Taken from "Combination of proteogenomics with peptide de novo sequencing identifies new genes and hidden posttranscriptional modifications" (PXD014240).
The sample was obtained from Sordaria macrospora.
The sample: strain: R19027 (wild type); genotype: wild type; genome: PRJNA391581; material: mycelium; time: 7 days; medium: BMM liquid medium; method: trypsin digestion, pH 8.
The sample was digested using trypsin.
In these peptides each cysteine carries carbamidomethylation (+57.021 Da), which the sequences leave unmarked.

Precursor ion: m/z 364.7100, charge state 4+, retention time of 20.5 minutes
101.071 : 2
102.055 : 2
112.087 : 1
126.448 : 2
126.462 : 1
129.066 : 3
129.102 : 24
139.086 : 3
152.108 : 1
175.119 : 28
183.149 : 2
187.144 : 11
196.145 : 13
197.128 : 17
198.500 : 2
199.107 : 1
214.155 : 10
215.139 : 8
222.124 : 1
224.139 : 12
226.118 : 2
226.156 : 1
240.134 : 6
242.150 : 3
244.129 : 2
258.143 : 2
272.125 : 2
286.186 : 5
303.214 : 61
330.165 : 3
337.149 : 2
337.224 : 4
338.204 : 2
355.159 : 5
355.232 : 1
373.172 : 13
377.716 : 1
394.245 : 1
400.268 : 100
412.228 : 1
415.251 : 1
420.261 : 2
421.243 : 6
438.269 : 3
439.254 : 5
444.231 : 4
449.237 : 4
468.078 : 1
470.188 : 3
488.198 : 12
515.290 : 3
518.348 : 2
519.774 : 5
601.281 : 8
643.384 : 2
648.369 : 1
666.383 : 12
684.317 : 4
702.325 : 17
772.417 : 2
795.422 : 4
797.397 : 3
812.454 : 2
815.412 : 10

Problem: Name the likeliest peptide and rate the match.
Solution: QLLTLDEKDPKR - 99%

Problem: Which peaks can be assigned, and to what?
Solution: {"a1": 101.07, "imm. E": 102.06, "imm. R-17": 112.09, "y2(2+)": 152.11, "y1": 175.12, "int. LT-28": 187.14, "int. LT-18": 197.13, "a2": 214.16, "int. LT": 215.14, "b2-18": 224.14, "int. PK": 226.16, "int. EK-18": 240.13, "b2": 242.15, "int. KD": 244.13, "int. EK": 258.14, "y2-17": 286.19, "y2": 303.21, "int. TLD": 330.17, "b3-18": 337.22, "b3-17": 338.20, "int. DEK-18": 355.16, "b3": 355.23, "int. DEK": 373.17, "y6-18(2+)": 377.72, "y3": 400.27, "b4-18": 438.27, "b4-17": 439.25, "y7(2+)": 444.23, "int. DEKD": 488.20, "y4": 515.29, "b9-18(2+)": 519.77, "y5": 643.38, "b6-18": 666.38, "y6": 772.42, "b7-18": 795.42}

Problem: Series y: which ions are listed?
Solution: y1, y2, y3, y4, y5, y6 and y7.

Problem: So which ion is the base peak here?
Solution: m/z 400.268, ion y3, the last 3 residues (PKR), charge 1+.